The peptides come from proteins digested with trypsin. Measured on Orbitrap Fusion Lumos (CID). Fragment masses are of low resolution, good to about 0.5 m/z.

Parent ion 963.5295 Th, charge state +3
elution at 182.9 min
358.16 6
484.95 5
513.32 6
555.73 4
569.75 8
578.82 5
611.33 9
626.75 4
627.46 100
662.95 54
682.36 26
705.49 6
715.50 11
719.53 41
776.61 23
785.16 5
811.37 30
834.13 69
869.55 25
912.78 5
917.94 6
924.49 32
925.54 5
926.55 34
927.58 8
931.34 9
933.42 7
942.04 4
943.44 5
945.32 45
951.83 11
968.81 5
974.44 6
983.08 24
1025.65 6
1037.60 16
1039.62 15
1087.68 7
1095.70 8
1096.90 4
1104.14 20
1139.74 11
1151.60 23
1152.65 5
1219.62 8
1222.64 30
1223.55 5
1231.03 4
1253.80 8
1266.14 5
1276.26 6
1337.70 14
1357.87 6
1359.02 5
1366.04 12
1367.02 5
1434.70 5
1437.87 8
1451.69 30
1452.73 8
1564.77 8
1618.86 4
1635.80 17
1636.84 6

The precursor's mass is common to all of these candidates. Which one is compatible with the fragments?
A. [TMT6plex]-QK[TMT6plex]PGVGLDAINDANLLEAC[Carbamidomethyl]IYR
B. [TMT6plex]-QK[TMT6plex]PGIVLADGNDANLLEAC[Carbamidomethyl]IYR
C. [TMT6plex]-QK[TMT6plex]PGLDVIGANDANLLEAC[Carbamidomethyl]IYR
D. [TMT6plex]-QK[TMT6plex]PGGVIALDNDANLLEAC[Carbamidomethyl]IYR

A

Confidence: secure, 99%
Annotated peaks: 358.16: b1, 484.95: b5 2+, 513.32: b6 2+, 611.33: y4, 627.46: b8 2+, 662.95: b9 2+, 682.36: y5, 715.50: b2, 719.53: b10 2+, 776.61: b11 2+, 811.37: y6, 834.13: b12 2+, 869.55: b4 or b13 2+, 924.49: y7, 925.54: y7 M+1, 926.55: b14 2+, 983.08: b15 2+, 1025.65: b6, 1037.60: y8, 1087.68: y20 2+, 1104.14: b17 2+, 1139.74: b18 2+, 1151.60: y9, 1152.65: y9 M+1, 1219.62: b19 2+, 1222.64: y10, 1223.55: y10 M+1, 1253.80: b8, 1266.14: y21 2+, 1276.26: b20 2+, 1337.70: y11, 1357.87: b21 2+, 1434.70: y12-NH3, 1437.87: b10, 1451.69: y12, 1452.73: y12 M+1, 1564.77: y13, 1618.86: y14-NH3, 1635.80: y14, 1636.84: y14 M+1